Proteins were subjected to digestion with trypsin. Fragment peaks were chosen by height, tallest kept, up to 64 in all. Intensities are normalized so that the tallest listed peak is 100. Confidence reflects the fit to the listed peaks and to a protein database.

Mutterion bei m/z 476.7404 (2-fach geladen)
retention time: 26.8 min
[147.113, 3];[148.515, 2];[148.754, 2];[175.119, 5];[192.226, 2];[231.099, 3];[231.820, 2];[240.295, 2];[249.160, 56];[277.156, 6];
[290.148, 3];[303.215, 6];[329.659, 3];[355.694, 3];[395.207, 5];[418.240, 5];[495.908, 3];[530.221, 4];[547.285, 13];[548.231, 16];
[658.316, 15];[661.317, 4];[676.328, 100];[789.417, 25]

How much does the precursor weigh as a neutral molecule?
First m/z − 1.00728, then × 2: 951.466 Da.

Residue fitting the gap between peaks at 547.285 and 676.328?
Peak-to-peak difference 129.043; matches glutamate (E), residue mass 129.043.

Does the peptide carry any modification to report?
Modifications to report: none.

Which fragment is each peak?
* 147.113 = y1 +K
* 303.215 = y2 +R
* 418.240 = y3 +D
* 547.285 = y4 +E
* 676.328 = y5 +E
* 789.417 = y6 +I
* 395.207 = y6++
* 277.156 = b2 +YI
* 658.316 = y5-H2O
* 329.659 = y5-H2O++
* 249.160 = a2
* 530.221 = internal EEDR

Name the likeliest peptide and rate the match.
YIEEDRK, probability 99%

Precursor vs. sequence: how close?
The calculated m/z is 476.7404, so the error is +0.1 ppm.

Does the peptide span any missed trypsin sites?
1, located after R6.

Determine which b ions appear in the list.
b2.